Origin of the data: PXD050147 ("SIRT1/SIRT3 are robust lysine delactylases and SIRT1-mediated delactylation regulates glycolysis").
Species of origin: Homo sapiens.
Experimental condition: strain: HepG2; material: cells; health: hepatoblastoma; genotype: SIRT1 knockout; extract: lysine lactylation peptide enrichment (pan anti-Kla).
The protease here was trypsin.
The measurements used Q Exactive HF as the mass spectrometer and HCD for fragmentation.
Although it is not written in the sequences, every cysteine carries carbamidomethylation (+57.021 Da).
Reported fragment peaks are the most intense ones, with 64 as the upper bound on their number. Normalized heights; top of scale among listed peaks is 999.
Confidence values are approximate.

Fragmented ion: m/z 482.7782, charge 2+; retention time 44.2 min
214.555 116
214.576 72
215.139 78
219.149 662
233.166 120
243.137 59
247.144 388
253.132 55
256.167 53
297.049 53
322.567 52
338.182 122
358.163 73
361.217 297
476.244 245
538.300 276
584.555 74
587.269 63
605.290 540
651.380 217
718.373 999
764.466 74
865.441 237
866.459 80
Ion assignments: 338.18: y2+, 538.30: y3+, 651.38: y4+, 764.47: y5+
Putative peptide: EALLK(+72.02)YR (uncertain, 40%)
Precursor neutral mass: 963.542 Da